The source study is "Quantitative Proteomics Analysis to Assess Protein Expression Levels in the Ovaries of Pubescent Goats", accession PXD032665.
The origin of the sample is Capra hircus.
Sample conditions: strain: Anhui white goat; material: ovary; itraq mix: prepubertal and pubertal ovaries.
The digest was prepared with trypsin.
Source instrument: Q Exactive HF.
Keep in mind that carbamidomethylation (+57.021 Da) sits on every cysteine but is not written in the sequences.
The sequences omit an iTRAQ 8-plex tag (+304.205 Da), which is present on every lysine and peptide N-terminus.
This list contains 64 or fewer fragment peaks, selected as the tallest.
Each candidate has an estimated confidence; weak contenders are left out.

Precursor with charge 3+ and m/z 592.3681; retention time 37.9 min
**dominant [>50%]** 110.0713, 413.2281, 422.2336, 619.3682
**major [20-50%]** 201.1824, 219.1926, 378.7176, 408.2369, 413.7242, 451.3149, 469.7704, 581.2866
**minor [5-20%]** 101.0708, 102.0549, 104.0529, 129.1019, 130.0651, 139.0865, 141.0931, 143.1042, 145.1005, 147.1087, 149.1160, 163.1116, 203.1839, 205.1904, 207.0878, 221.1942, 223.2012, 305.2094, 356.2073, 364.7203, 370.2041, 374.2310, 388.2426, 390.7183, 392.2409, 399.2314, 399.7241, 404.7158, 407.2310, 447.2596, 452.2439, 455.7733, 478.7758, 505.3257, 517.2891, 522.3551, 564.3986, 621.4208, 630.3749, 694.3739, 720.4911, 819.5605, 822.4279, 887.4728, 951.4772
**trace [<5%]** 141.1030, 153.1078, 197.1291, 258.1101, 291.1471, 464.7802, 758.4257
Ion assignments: 451.31 = y(1), 564.40 = y(2), 621.42 = y(3), 720.49 = y(4), 819.56 = y(5), 392.24 = b(1), 505.33 = b(2), 619.37 = b(3), 378.72 = b(4)^2, 422.23 = b(5)^2, 478.78 = b(6)^2, 370.20 = b(4)-17^2, 413.23 = b(5)-18^2, 413.72 = b(5)-17^2, 469.77 = b(6)-18^2, 110.07 = imm H, 305.21 = tag ion
Rank 1: SINHSLVVGLK - confident, 99%
Mods: only the fixed ones; Chemical formula: C66[13C]14H139N21[15N]2O21; Precursor mass error: -5.7 ppm; Explained intensity: 55%; Cleavages seen: 10 of 10; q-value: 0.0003; Stretches of unproven order: none